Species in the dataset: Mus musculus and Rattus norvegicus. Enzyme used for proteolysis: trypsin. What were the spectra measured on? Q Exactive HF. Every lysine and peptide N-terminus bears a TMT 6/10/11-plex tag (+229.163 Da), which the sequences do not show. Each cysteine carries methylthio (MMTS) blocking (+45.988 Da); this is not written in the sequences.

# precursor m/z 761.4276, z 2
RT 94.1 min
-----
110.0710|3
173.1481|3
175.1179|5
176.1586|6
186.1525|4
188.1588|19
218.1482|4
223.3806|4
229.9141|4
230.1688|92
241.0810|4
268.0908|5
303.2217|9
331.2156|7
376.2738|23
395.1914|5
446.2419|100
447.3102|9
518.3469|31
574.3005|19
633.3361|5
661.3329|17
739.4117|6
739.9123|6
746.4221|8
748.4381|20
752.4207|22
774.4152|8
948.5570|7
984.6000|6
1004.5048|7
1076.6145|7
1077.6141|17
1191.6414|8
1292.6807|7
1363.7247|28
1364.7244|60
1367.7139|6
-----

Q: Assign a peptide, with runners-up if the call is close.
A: TDQSLTEAAK [high, 99%]

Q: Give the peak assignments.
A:
446.2419 → b2
230.1688 → cleaved tag
518.3469 → y3
376.2738 → y1
752.4207 → p-18(2+)
748.4381 → y5
574.3005 → b3
661.3329 → b4
447.3102 → y2
303.2217 → a1
774.4152 → b5
1191.6414 → y9
746.4221 → a5
1076.6145 → y8
1004.5048 → b7
948.5570 → y7
331.2156 → b1
633.3361 → a4

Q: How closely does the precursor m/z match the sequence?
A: Against the calculated m/z of 761.4299, the error is -3.0 ppm.